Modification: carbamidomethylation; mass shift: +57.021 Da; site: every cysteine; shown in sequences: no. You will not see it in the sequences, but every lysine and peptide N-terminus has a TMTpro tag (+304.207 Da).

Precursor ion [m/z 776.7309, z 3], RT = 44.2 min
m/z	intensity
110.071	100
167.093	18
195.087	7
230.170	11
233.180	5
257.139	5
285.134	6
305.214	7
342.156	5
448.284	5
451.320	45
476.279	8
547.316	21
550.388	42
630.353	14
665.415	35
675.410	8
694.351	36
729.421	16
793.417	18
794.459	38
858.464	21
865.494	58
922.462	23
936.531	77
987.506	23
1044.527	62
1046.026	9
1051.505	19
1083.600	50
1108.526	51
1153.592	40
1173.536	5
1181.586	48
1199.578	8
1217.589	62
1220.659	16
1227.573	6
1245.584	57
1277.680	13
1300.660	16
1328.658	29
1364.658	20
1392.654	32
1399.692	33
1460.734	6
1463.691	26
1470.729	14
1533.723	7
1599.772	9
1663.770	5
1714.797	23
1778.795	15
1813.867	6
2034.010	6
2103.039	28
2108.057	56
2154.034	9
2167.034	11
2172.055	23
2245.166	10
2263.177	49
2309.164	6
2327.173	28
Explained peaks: imm(H) (110.071), int(GH-CO) (167.093), int(GH) (195.087), int(HF-CO) (257.139), int(HF) (285.134), whole tag (305.214), int(GHF) (342.156), a2+ (448.284), y1+ (451.320), b2+ (476.279), b3+ (547.316), y2+ (550.388), b4-CH4SO+ (630.353), y3+ (665.415), b4+ (694.351), b5-CH4SO+ (729.421), b5+ (793.417), y4+ (794.459), b6-CH4SO+ (858.464), y5+ (865.494), b6+ (922.462), y6+ (936.531), b7-CH4SO+ (987.506), b8-CH4SO+ (1044.527), b7+ (1051.505), y7+ (1083.600), b8+ (1108.526), b9-CH4SO+ (1181.586), a9+ (1217.589), y8+ (1220.659), b9-H2O+ (1227.573), b9+ (1245.584), y9+ (1277.680), b10-CH4SO+ (1328.658), a10+ (1364.658), b10+ (1392.654), b11-CH4SO+ (1399.692), b11+ (1463.691), b12-CH4SO+ (1470.729), b13-CH4SO+ (1599.772), b13+ (1663.770), b14-CH4SO+ (1714.797), b14+ (1778.795), b15-CH4SO+ (1813.867)
Peptide matches:
1) GNAM(ox)VEEGHFAAEDVK 99%
Modified residues: oxidation on M4; Formula: C88[13C]14H160N22[15N]4O33S; Precursor mass error: -0.2 ppm; Bonds covered: 14 of 15; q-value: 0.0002; Measured neutral mass: 2327.171 Da; Residues the ladder does not order: G1-N2

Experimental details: This sample is of Rattus norvegicus origin. Recorded for this sample: material: hippocampus; time: young adult (8 weeks old at start); tmt mix: ethanol gavage and water gavage rats; fraction: 14. The sample was digested using trypsin. Acquisition was done on Q Exactive HF.